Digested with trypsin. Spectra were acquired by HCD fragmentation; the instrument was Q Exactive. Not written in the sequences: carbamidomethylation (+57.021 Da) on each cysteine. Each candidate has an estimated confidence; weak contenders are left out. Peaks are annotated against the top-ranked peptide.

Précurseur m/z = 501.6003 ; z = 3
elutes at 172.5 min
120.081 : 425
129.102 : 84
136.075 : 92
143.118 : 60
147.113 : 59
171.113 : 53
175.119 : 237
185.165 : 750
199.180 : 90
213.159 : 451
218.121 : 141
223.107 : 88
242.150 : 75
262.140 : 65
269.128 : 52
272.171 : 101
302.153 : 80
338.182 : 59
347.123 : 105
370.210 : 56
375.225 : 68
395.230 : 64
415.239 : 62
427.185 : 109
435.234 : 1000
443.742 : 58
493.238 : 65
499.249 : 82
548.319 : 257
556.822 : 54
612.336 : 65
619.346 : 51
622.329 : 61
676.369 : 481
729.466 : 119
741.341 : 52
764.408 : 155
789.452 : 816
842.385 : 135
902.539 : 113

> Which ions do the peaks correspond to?
175.119 → y1+ +R
338.182 → y2+ +Y
435.234 → y3+ +P
218.121 → y3++
548.319 → y4+ +L
242.150 → b2+ +LQ
370.210 → b3+ +Q
499.249 → b4+ +E
612.336 → b5+ +L
842.385 → b7+ +DD
136.075 → immonium Y

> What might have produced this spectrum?
LQQELDDLLPYR (confident)
Probably mixed in: VLIGMLLDK/2 at m/z 501.31, with y1+ 147.113, b2+ 213.159, y2+ 262.140, y3+ 375.225, y5+ 619.346, y6+ 676.369, y7+ 789.452, y8+ 902.539